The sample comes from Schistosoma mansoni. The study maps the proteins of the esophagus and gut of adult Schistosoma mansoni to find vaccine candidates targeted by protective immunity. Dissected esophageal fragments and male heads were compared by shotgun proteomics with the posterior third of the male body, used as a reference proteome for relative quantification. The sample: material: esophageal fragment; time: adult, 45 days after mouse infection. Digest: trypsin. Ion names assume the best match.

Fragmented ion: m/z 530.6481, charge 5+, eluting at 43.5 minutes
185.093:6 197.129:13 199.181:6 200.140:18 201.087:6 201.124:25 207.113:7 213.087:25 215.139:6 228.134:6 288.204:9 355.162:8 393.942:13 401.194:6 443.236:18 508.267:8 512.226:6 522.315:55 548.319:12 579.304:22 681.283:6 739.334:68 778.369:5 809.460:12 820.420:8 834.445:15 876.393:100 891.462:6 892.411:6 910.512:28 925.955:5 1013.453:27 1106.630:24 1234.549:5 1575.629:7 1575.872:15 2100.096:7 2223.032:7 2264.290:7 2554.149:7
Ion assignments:
mz,ion
876.393,y6
739.334,y5
1013.453,y7
213.087,int PD
201.124,b2
579.304,y4
508.267,y3
820.420,b7
891.462,b8
185.093,int PD-CO
Candidates, best first:
  ISDKVNYANPDQAGYHHC(cam)AFWR (confidence 90%)
Mods: carbamidomethylation on C18 | Elemental formula: C118H165N35O34S | Theoretical neutral mass: 2648.1979 Da | Precursor error: +2.3 ppm | Matched intensity: 46% | Bonds covered: 8 of 21 | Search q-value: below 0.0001 | Observed mass: 2648.204 Da | Stretches of unproven order: I1-S2, D3-Y7, N9-Y15, F20-R22
Apparently also in the isolation window: IGDSIPVTSTVPLHR/3 at m/z 531.30, with y4 522.315, y7 809.460, y8 910.512, y10 1106.630